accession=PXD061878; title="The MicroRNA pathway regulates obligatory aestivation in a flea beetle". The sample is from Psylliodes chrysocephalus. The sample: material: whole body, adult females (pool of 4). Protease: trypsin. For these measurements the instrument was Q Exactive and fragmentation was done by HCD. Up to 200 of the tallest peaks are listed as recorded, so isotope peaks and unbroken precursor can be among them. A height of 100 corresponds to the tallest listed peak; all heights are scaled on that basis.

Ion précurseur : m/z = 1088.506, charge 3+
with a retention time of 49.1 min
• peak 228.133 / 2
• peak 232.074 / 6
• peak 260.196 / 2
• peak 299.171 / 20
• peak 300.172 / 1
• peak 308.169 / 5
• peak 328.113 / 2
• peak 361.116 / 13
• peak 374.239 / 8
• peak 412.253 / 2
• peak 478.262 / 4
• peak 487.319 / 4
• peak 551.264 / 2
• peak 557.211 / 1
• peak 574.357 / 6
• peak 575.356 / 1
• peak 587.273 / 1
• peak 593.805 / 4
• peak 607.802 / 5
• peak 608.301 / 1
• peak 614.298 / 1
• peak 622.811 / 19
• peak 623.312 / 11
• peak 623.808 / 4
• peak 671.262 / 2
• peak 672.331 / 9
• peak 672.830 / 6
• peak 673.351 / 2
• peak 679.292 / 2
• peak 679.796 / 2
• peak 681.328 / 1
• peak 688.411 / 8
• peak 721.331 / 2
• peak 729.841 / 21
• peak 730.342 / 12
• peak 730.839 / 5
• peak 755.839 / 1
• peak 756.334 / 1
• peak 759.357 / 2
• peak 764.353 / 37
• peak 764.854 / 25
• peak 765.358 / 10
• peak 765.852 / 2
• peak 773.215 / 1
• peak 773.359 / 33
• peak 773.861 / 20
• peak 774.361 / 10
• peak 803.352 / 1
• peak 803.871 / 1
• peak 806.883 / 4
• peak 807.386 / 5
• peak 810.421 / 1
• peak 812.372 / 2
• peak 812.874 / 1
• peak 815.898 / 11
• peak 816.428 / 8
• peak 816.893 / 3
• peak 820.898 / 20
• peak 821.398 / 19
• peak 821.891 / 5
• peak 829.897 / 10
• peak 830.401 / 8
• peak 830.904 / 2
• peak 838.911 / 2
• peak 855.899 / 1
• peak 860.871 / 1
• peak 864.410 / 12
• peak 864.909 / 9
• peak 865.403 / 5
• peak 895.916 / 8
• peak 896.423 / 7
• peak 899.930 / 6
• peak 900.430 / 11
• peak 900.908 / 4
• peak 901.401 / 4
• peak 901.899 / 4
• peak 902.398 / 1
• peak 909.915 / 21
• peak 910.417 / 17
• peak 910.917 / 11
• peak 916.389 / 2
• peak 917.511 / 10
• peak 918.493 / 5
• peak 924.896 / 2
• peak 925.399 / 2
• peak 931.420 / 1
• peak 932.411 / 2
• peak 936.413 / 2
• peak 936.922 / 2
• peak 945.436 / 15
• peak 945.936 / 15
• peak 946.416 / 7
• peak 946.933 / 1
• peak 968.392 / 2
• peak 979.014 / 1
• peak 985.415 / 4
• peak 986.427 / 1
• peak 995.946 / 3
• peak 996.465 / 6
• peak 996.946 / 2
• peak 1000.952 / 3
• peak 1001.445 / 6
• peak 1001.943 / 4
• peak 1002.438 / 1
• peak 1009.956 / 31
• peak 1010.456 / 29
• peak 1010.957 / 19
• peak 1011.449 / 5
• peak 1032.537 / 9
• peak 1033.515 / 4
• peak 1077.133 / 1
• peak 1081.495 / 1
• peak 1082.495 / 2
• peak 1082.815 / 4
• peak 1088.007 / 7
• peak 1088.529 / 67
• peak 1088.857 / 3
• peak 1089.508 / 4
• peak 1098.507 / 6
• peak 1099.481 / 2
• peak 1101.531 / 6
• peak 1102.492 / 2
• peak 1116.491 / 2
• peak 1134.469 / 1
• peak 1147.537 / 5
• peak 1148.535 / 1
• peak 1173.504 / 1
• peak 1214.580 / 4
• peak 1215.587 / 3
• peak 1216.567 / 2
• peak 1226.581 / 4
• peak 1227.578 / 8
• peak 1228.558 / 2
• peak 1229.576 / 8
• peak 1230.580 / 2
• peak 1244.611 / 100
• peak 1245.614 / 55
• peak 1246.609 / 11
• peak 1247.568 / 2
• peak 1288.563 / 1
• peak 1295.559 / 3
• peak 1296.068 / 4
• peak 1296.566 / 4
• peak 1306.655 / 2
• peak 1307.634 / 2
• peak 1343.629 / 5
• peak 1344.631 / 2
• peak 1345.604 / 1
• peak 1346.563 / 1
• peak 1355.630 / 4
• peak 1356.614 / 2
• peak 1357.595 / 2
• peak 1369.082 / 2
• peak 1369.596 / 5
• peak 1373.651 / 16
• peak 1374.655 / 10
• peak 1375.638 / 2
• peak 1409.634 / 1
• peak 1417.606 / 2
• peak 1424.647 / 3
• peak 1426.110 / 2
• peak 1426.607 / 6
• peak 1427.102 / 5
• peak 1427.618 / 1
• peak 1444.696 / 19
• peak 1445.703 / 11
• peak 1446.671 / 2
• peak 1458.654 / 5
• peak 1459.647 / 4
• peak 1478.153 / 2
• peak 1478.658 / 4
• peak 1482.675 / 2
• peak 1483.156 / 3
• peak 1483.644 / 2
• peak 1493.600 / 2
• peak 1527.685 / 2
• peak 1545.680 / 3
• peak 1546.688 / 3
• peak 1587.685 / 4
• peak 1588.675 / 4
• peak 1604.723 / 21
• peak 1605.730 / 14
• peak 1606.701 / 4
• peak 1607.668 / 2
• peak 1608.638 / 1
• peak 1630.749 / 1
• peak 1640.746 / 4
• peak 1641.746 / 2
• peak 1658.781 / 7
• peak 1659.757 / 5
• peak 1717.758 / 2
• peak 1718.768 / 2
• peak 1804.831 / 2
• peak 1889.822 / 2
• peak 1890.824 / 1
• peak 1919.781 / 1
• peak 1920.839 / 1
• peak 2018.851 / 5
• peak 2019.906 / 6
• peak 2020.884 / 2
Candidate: AVQLN[Ammonia-loss]FHDGHLEDSIC[Carbamidomethyl]AEPDDTQNSLNIK
Est. probability: 35%
Also possible: none in contention
Fragment annotation: 1244.611 is y11, 1245.614 is y11 M+1, 1604.723 is y14, 299.171 is b3, 1444.696 is y13, 622.811 is y11 2+, 1373.651 is y12, 1605.730 is y14 M+1, 361.116 is internal C[Carbamidomethyl]AE, 1246.609 is y11 M+2, 1445.703 is y13 M+1, 623.312 is y11 2+ M+1, 917.511 is y8, 1374.655 is y12 M+1, 1032.537 is y9, 1227.578 is y11-NH3, 688.411 is y6, 374.239 is y3, 1426.607 is y25 2+, 1001.445 is b18-H2O 2+, 574.357 is y5, 2019.906 is b18, 232.074 is internal C[Carbamidomethyl]A, 1147.537 is y10, 308.169 is internal GHL, 1659.757 is b15, 1427.102 is y25 2+ M+1, 1369.596 is y24-NH3 2+, 1226.581 is y11-H2O, 1355.630 is y12-H2O, 1296.068 is y23-H2O 2+ M+1, 1587.685 is y14-NH3, 487.319 is y4, 623.808 is y11 2+ M+2, 1082.815 is parent-NH3 3+, 1001.943 is b18-H2O 2+ M+1, 1296.566 is y23-H2O 2+ M+2, 1588.675 is y14-NH3 M+1, 1483.156 is y26 2+, 1295.559 is y23-H2O 2+, 1356.614 is y12-NH3, 228.133 is internal VQ, 1082.495 is parent-H2O 3+, 260.196 is y2, 1102.492 is b10, 412.253 is b4, 1417.606 is y25-H2O 2+, 1116.491 is b20 2+, 721.331 is b13-H2O 2+, 328.113 is internal PDD, 1804.831 is y16, 671.262 is internal PDDTQN, 1081.495 is y19 2+, 1002.438 is b18-H2O 2+ M+2, 1148.535 is y10 M+1, 614.298 is y11-NH3 2+, 1288.563 is b23 2+, 300.172 is b3 M+1, 575.356 is y5 M+1